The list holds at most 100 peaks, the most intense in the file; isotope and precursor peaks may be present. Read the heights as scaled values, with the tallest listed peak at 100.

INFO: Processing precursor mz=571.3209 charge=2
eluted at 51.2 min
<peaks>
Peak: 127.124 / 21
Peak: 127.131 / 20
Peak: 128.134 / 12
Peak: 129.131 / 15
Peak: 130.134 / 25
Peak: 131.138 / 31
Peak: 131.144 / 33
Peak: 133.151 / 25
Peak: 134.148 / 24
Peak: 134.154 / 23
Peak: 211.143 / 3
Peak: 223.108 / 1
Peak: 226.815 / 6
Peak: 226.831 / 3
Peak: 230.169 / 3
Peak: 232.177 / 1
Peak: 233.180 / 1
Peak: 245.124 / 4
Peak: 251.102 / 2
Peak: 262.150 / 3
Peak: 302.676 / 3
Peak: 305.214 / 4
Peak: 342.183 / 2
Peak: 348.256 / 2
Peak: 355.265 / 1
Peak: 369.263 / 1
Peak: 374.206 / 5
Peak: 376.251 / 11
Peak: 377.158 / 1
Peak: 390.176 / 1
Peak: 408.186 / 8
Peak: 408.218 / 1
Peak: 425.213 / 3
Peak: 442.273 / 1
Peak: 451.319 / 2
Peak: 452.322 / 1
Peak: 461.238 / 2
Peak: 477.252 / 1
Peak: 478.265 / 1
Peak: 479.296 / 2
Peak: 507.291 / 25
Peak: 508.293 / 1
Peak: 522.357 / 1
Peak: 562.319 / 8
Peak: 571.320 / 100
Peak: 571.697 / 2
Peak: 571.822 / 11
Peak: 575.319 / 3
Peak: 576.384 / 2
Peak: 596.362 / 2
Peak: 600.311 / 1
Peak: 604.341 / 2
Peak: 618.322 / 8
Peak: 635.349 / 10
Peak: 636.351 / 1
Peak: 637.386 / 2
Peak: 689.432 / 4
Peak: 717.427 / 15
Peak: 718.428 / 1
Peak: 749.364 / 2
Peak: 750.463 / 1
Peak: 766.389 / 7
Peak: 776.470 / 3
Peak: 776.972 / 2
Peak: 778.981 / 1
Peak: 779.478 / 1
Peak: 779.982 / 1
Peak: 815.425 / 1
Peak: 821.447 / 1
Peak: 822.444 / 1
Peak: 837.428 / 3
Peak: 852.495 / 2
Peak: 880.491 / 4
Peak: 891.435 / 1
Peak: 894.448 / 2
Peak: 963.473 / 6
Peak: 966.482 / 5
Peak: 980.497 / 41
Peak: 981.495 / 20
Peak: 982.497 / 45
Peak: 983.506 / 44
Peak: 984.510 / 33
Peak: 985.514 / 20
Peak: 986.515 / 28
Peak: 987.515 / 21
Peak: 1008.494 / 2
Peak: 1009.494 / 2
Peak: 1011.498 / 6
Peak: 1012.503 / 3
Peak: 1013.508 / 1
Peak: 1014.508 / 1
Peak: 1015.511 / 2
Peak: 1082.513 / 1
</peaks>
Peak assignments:
y2+	262.150
y3+	425.213
y5+	635.349
y6+	766.389
b1+	376.251
b2+	507.291
b3+	604.341
b4+	717.427
b5+	880.491
y2-NH3+	245.124
y3-NH3+	408.186
y5-NH3+	618.322
y6-NH3+	749.364
a1+	348.256
a2+	479.296
a4+	689.432
a5+	852.495
p-H2O++	562.319
p++	571.320
internal MPI	342.183
internal PIY	374.206
internal PIYS	461.238
cleaved tag	305.214
reporter ion	127.124
reporter ion	127.131
reporter ion	128.134
reporter ion	129.131
reporter ion	130.134
reporter ion	131.138
reporter ion	131.144
reporter ion	133.151
reporter ion	134.148
reporter ion	134.154
b2+ isotope	508.293
p++ isotope	571.822
y5+ isotope	636.351
b4+ isotope	718.428
Candidates, best first:
1. [TMTpro]-AMPIYSR 99%
Calculated monoisotopic mass: 1140.6286 Da; Share of listed intensity explained: 58%; Bond coverage: 5 of 6; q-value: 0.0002; Taxon: Bdellovibrio bacteriovorus; Neutral mass: 1140.627 Da; Order taken from the database: S6-R7

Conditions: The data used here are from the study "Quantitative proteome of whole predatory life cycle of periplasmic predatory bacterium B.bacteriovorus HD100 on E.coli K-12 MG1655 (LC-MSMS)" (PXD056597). The origin of the sample is Bdellovibrio bacteriovorus HD100. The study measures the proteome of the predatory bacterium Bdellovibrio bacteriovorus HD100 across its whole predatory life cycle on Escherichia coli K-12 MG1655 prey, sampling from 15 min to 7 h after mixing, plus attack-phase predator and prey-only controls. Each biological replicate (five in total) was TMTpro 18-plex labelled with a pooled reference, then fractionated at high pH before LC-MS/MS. Conditions of this sample: strain: HD100 and K-12 MG1655; material: cell pellet; genotype: wild type; medium: Ca/HEPES buffer. The enzyme used for digestion was trypsin. Mass spectrometer used: Orbitrap Fusion Lumos.